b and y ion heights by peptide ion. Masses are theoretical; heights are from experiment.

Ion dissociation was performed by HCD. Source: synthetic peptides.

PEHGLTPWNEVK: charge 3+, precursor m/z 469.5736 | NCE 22
(147.113,7) = y1
(246.181,9) = y2
(267.637,12) = b5++
(318.161,61) = b6++
(364.162,2) = b3
(366.687,5) = b7++
(375.224,2) = y3
(386.703,100) = y6++
(421.183,4) = b4
(437.227,17) = y7++
(459.727,2) = b8++
(489.267,12) = y4
(516.749,2) = b9++
(534.267,24) = b5
(581.270,5) = b10++
(630.804,2) = b11++
(635.315,29) = b6
(675.346,16) = y5
(772.399,68) = y6
(873.446,5) = y7

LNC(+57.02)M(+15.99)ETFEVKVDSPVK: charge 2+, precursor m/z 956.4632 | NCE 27
(147.113,26) = y1
(228.134,17) = b2
(343.234,27) = y3
(388.165,27) = b3
(430.266,66) = y4
(545.293,18) = y5
(644.361,25) = y6
(664.243,13) = b5
(762.884,7) = y13++
(772.456,43) = y7
(842.900,100) = y14++
(871.525,21) = y8
(899.921,34) = y15++
(912.359,7) = b7
(1000.567,32) = y9
(1147.636,37) = y10
(1248.683,49) = y11
(1367.633,8) = b11
(1377.726,21) = y12
(1482.660,22) = b12
(1524.761,8) = y13

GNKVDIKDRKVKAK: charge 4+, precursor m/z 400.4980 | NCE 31
(147.113,8) = y1
(172.072,5) = b2
(218.150,9) = y2
(223.160,1) = y4++
(243.841,3) = y6+++
(257.635,1) = b5++
(287.208,1) = y5++
(300.167,4) = b3
(324.882,3) = y8+++
(346.245,3) = y3
(362.577,100) = y9+++
(365.258,10) = y6++
(399.235,8) = b4
(400.919,3) = y10+++
(422.772,40) = y7++
(433.942,8) = y11+++
(445.313,2) = y4
(476.640,15) = y12+++
(484.960,2) = b13+++
(486.819,80) = y8++
(514.262,41) = b5
(514.654,2) = y13+++
(543.361,8) = y9++
(573.408,1) = y5
(600.875,13) = y10++
(650.409,11) = y11++
(729.509,1) = y6
(844.536,2) = y7

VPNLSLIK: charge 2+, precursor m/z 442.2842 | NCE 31
(147.113,15) = y1
(197.128,3) = b2
(260.197,5) = y2
(311.171,1) = b3
(373.281,3) = y3
(392.750,100) = y7++
(424.255,1) = b4
(460.313,9) = y4
(511.287,1) = b5
(573.397,13) = y5
(624.372,1) = b6
(687.440,33) = y6
(737.456,1) = b7
(784.493,30) = y7

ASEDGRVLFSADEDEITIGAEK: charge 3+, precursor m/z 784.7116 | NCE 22
(147.113,11) = y1
(159.076,16) = b2
(276.155,11) = y2
(347.193,14) = y3
(403.146,9) = b4
(404.214,64) = y4
(414.714,11) = b8++
(488.248,18) = b9++
(488.253,18) = y9++
(517.298,27) = y5
(531.764,23) = b10++
(567.283,12) = b11++
(610.288,14) = y11++
(616.269,7) = b6
(618.346,88) = y6
(624.796,38) = b12++
(645.807,10) = y12++
(689.318,31) = b13++
(689.323,31) = y13++
(715.337,13) = b7
(731.430,51) = y7
(746.831,24) = b14++
(762.857,22) = y14++
(811.352,50) = b15++
(828.421,52) = b8
(860.472,27) = y8
(867.894,11) = b16++
(918.418,10) = b17++
(975.489,100) = b9
(975.494,100) = y18++
(975.499,100) = y9
(1033.008,13) = y19++
(1062.521,16) = b10
(1097.529,11) = y20++
(1104.542,20) = y10
(1133.559,15) = b11
(1219.569,36) = y11
(1290.606,10) = y12
(1377.628,14) = b13
(1377.638,14) = y13

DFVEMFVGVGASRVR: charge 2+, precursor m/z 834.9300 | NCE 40
(175.119,34) = y1
(263.103,100) = b2
(274.187,6) = y2
(362.171,45) = b3
(372.727,2) = y7++
(401.238,4) = y8++
(430.288,2) = y3
(450.772,6) = y9++
(491.214,33) = b4
(517.320,2) = y4
(524.307,7) = y10++
(588.358,3) = y5
(589.827,18) = y11++
(622.254,7) = b5
(645.379,21) = y6
(654.348,5) = y12++
(703.882,3) = y13++
(744.448,11) = y7
(769.323,2) = b6
(777.417,20) = y14++
(801.469,24) = y8
(900.537,13) = y9
(1047.606,10) = y10
(1178.646,7) = y11
(1307.689,7) = y12
(1395.673,1) = b13
(1406.757,1) = y13

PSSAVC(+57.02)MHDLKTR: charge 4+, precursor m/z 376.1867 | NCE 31
(175.119,29) = y1
(185.092,18) = b2
(202.634,5) = y3++
(259.176,66) = y4++
(272.124,25) = b3
(276.167,78) = y2
(316.690,4) = y5++
(343.161,67) = b4
(354.172,4) = y8+++
(385.219,100) = y6++
(387.195,2) = y9+++
(404.262,72) = y3
(410.874,1) = y10+++
(435.683,2) = b8++
(439.885,1) = y11+++
(442.230,15) = b5
(450.740,37) = y7++
(493.197,12) = b9++
(517.346,37) = y4
(530.755,83) = y8++
(580.289,30) = y9++
(602.260,3) = b6
(615.808,20) = y10++
(632.373,56) = y5
(659.324,8) = y11++
(664.310,1) = b12++
(769.432,34) = y6
(900.472,11) = y7
(1060.503,5) = y8

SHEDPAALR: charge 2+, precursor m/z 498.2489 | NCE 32
(175.119,9) = y1
(225.098,76) = b2
(264.169,1) = y5++
(288.203,1) = y2
(354.141,15) = b3
(354.651,1) = b7++
(359.240,2) = y3
(430.277,2) = y4
(454.733,31) = y8++
(469.168,16) = b4
(527.330,100) = y5
(566.221,1) = b5
(637.258,1) = b6
(642.357,22) = y6
(708.295,2) = b7
(771.400,52) = y7
(821.379,1) = b8

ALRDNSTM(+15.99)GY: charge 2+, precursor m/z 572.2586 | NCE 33
(182.081,77) = y1
(185.128,5) = b2
(239.103,100) = y2
(329.169,3) = b6++
(341.230,10) = b3
(386.138,39) = y3
(453.211,2) = b8++
(456.257,9) = b4
(481.722,2) = b9++
(487.186,7) = y4
(570.299,38) = b5
(574.218,2) = y5
(657.331,37) = b6
(758.379,89) = b7
(905.415,87) = b8
(959.389,13) = y8
(962.436,42) = b9

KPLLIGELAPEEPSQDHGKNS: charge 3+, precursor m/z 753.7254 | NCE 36
(106.050,7) = y1
(220.093,15) = y2
(226.155,19) = b2
(339.239,31) = b3
(348.188,7) = y3
(376.239,5) = b7++
(405.209,21) = y4
(452.323,34) = b4
(485.223,46) = y9++
(542.268,60) = y5
(565.407,29) = b5
(622.429,13) = b6
(657.295,16) = y6
(662.792,46) = y12++
(698.310,5) = y13++
(751.471,97) = b7
(785.354,7) = y7
(864.555,68) = b8
(872.386,24) = y8
(935.592,100) = b9
(969.438,100) = y9
(1098.481,17) = y10
(1161.688,9) = b11
(1227.524,6) = y11
(1324.576,29) = y12

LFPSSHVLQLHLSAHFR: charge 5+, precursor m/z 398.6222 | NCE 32
(175.119,19) = y1
(230.127,10) = y3++
(261.160,9) = b2
(265.645,4) = y4++
(289.824,3) = y7+++
(309.161,7) = y5++
(322.187,22) = y2
(327.519,1) = y8+++
(365.703,7) = y6++
(407.900,1) = y10+++
(434.233,34) = y7++
(459.246,18) = y3
(486.609,15) = y12+++
(487.273,7) = b13+++
(490.775,11) = y8++
(515.620,4) = y13+++
(530.283,23) = y4
(532.277,1) = b5
(544.630,10) = y14+++
(554.804,6) = y9++
(576.981,3) = y15+++
(611.346,20) = y10++
(617.315,100) = y5
(660.880,13) = y11++
(729.410,4) = y12++
(730.399,66) = y6
(730.406,66) = b13++
(772.926,1) = y13++
(816.442,1) = y14++
(867.458,25) = y7
(980.542,10) = y8
(1108.601,3) = y9
(1221.685,3) = y10